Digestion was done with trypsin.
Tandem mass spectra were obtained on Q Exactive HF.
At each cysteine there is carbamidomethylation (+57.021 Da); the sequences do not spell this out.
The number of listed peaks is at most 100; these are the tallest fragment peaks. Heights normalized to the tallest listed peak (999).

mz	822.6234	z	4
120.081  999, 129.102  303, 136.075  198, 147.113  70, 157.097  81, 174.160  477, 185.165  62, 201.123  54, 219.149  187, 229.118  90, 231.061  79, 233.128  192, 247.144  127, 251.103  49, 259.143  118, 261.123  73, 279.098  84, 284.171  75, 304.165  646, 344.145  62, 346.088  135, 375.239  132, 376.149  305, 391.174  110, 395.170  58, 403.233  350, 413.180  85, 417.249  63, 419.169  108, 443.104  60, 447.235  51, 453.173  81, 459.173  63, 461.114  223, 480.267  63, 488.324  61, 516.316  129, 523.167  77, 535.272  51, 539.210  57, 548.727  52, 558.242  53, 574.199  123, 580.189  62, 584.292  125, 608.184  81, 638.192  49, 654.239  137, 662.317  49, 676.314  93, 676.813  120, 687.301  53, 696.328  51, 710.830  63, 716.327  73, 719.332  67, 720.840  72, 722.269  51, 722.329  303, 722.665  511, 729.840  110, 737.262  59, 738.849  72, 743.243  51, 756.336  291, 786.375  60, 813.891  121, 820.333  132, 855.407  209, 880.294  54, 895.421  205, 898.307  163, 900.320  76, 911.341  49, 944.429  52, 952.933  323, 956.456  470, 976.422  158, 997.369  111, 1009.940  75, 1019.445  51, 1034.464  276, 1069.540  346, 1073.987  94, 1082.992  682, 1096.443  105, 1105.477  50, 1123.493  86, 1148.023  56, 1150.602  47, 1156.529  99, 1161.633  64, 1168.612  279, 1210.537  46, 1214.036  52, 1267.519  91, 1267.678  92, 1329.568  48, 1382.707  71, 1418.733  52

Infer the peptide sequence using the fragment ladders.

The precursor, m/z 822.6234 with charge state 4+, has neutral mass 3286.464 Da.

The y-ion series, read from the C-terminus, with a start of 19.018 (water plus a proton):
y1 147.113: +128.095 = K
y2 284.171: +137.058 = H
y3 447.235: +163.064 = Y
y4 584.292: +137.057 = H
y6 756.336: +172.044 = a gap, perhaps D + G
y7 855.407: +99.071 = V
y8 956.456: +101.049 = T
y9 1069.540: +113.084 = L/I
y10 1168.612: +99.072 = V
y11 1267.678: +99.066 = V
y12 1382.707: +115.029 = D
The gap from the last y ion to the whole peptide (MH+) is 1904.76, which corresponds to an unread stretch

b ladder, read from the N-terminal end, beginning with a proton (1.007):
b? 157.097: +156.090 = a gap, perhaps R, or G + V
b? 304.165: +147.068 = F
b? 403.233: +99.068 = V
b? 516.316: +113.083 = L/I
b? 976.422: +460.106 = an unread stretch
b? 1123.493: +147.071 = F

Given the precursor mass, the b ion at 1123.493 and the y ion at 1382.707 break bonds that are 782.28 apart: an unread stretch

The steps fix [156.090 Da]FVL[460.106 Da]F[782.28 Da]DVVLTV[172.044 Da]HYHK, where a mass stands for residues that they leave open. L is written for L/I.

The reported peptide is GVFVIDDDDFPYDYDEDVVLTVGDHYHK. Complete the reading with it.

156.090 Da is GV, whose residues add up to 156.090.
460.106 Da is DDDD, whose residues add up to 460.108.
782.28 Da is PYDYDE, whose residues add up to 782.276.
172.044 Da is GD, whose residues add up to 172.048.
Total: 3286.462 Da calculated, 3286.464 Da from the precursor.

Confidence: very strong
Matched peaks: 120.081 immonium F | 129.102 a2 | 136.075 immonium Y | 147.113 y1 | 157.097 b2 | 201.123 int TV | 219.149 int VF-CO | 229.118 int ID | 231.061 int DD | 233.128 int PY-CO | 247.144 int VF | 251.103 int YD-CO | 261.123 int PY | 279.098 int YD | 284.171 y2 | 304.165 b3 | 344.145 int IDD | 346.088 int DDD | 375.239 a4 | 376.149 int PYD | 403.233 b4 | 447.235 y3 | 459.173 int IDDD | 461.114 int DDDD | 488.324 a5 | 516.316 b5 | 523.167 int DYDE | 535.272 y9++ | 539.210 int PYDY | 584.292 y4 | 654.239 int PYDYD | 722.329 y18+++ | 722.665 y18+++ M+1 | 756.336 y6 | 813.891 y14++ | 855.407 y7 | 895.421 y15++ | 944.429 y16-NH3++ | 952.933 y16++ | 956.456 y8 | 976.422 b9 | 1034.464 y17++ | 1069.540 y9 | 1073.987 y18-H2O++ | 1082.992 y18++ | 1105.477 b10-H2O | 1123.493 b10 | 1148.023 y19-NH3++ | 1150.602 y10-H2O | 1156.529 y19++ | 1168.612 y10 | 1214.036 y20++ | 1267.678 y11 | 1382.707 y12